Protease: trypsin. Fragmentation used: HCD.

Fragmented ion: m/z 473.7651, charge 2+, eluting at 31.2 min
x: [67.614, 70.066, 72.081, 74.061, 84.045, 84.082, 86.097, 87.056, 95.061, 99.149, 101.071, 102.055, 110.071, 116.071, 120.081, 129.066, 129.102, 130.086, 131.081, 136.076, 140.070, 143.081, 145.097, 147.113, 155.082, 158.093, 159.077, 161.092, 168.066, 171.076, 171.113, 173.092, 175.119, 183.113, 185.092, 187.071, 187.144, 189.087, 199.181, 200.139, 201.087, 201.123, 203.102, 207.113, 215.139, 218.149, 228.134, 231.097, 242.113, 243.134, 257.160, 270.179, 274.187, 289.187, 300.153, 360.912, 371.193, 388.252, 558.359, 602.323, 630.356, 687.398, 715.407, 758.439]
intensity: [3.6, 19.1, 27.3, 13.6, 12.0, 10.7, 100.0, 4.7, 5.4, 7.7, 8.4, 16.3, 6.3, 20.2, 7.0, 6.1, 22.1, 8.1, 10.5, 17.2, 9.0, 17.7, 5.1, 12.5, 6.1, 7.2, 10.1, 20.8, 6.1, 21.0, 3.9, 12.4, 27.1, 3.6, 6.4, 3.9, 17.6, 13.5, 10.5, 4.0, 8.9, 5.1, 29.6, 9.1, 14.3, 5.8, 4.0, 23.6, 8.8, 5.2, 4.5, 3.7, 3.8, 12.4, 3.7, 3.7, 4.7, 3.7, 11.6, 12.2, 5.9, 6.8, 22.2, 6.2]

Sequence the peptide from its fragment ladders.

The precursor ion at m/z 473.7651 carries charge 2+, so its neutral mass is 945.516 Da.

y series read C-terminus first; origin at water plus a proton (19.018):
y1 147.113: +128.095 = K
y2 218.149: +71.036 = A
y3 289.187: +71.038 = A
y4 388.252: +99.065 = V
y6 558.359: +170.107 = a gap consistent with A + V, or G + L/I
y7 687.398: +129.039 = E
y8 758.439: +71.041 = A
From the last y ion up to MH+: 188.08 = a gap consistent with S + T

These steps get as far as [gap 188.08]AE[gap 170.107]VAAK, leaving the gaps open.

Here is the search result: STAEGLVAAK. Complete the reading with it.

188.08 = ST (calculated 188.080)
170.107 = GL (calculated 170.106)
Its calculated mass is 945.513 Da, and the precursor gives 945.516.

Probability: 99%
Peak annotations: 72.081 -> immonium V, 74.061 -> immonium T, 84.045 -> immonium E-H2O, 84.082 -> immonium K-NH3, 86.097 -> immonium L/I, 102.055 -> immonium E, 129.102 -> y1-H2O+, 130.086 -> y1-NH3+, 147.113 -> y1+, 161.092 -> a2+, 171.076 -> b2-H2O+, 189.087 -> b2+, 200.139 -> y2-H2O+, 201.123 -> y2-NH3+, 218.149 -> y2+, 242.113 -> b3-H2O+, 270.179 -> internal GLV, 289.187 -> y3+, 300.153 -> internal EGL, 371.193 -> internal AEGL, 388.252 -> y4+, 558.359 -> y6+, 687.398 -> y7+, 758.439 -> y8+